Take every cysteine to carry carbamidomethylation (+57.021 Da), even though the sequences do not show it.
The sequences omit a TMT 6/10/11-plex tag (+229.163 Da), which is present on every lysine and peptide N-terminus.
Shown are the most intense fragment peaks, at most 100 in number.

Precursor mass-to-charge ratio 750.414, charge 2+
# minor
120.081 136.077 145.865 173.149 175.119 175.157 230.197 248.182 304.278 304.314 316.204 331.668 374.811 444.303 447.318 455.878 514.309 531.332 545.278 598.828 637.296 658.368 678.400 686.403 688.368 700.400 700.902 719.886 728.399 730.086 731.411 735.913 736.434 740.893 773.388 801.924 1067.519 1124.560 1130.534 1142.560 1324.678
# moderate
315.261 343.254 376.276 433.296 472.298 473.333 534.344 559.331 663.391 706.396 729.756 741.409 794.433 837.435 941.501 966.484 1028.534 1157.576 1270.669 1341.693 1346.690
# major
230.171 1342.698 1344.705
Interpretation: LESFMETGK
Conf.: 99%
Modified residues: only the fixed ones
Chemical formula: C61[13C]8H112N12[15N]2O20S
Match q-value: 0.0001
From protein: Interferon-inducible double-stranded RNA-dependent protein kinase activator A (Prkra, Q4V8C7)
Precursor neutral mass: 1498.813 Da
Labelled peaks: 376.28 (y1), 433.30 (y2), 534.34 (y3), 663.39 (y4), 794.43 (y5), 941.50 (y6), 1028.53 (y7), 1157.58 (y8), 343.25 (b1), 472.30 (b2), 559.33 (b3), 706.40 (b4), 837.44 (b5), 966.48 (b6), 1067.52 (b7), 1124.56 (b8), 315.26 (a1), 444.30 (a2), 531.33 (a3), 678.40 (a4), 741.41 (parent-H2O++), 120.08 (imm(F)), 230.17 (whole tag)

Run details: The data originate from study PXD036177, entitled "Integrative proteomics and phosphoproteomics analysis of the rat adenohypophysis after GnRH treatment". Organism of origin: Rattus norvegicus. Recorded for this sample: material: adenohypophysis; multiplexed conditions: negative control and GnRH (gonadorelin) treated. The sample was digested using trypsin. The measurements used Q Exactive HF as the mass spectrometer and HCD for fragmentation.